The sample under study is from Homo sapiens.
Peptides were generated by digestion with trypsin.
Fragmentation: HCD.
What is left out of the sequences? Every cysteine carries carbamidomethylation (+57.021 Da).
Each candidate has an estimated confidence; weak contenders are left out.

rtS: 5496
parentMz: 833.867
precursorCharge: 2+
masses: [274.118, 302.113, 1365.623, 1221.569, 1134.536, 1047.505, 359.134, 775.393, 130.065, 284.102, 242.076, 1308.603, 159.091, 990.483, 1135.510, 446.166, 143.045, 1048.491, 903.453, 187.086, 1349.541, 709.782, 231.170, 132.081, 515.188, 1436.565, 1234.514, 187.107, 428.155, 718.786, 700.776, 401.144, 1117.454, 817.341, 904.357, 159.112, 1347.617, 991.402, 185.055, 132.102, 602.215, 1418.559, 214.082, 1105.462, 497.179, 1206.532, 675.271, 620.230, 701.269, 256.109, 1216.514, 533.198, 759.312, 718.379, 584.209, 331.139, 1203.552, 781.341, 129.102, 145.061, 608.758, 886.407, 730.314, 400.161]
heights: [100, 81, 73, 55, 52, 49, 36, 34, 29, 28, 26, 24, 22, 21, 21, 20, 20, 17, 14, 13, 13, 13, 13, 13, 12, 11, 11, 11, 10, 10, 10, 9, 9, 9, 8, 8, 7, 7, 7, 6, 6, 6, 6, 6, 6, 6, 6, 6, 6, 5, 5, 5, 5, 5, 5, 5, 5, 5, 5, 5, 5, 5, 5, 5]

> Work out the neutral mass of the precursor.
That works out to 1665.719 Da: (m/z − 1.00728) × 2.

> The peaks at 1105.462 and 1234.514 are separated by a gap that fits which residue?
The observed gap, 129.052, agrees with the residue mass of glutamate (E), 129.043.

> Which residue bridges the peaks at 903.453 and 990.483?
The gap comes to 87.030. The residue that fits is serine (S), residue mass 87.032.

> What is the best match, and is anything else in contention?
  DWGSSSGSQGREDSVL	confident

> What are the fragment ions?
* 132.102 = y1
* 145.061 = GS internal
* 159.091 = immonium W
* 159.112 = SV-CO internal
* 187.107 = SV internal
* 231.170 = y2
* 274.118 = a2
* 284.102 = b2-H2O
* 302.113 = b2
* 331.139 = a3
* 359.134 = b3
* 428.155 = b4-H2O
* 446.166 = b4
* 515.188 = b5-H2O
* 533.198 = b5
* 602.215 = b6-H2O
* 620.230 = b6
* 675.271 = b13++
* 709.782 = b14-H2O++
* 718.786 = b14++
* 759.312 = b15-H2O++
* 775.393 = y7
* 903.453 = y8
* 990.483 = y9
* 1047.505 = y10
* 1105.462 = b11
* 1134.536 = y11
* 1203.552 = y12-H2O
* 1221.569 = y12
* 1234.514 = b12
* 1308.603 = y13
* 1347.617 = y14-H2O
* 1349.541 = b13
* 1365.623 = y14
* 1418.559 = b14-H2O
* 1436.565 = b14

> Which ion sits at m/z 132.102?
The signal at m/z 132.102 corresponds to y1, namely the last residue (L), charge 1+.

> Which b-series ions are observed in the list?
b2, b3, b4, b5, b6, b11, b12, b13 and b14.

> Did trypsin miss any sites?
The enzyme failed to cut after R11, giving a count of 1.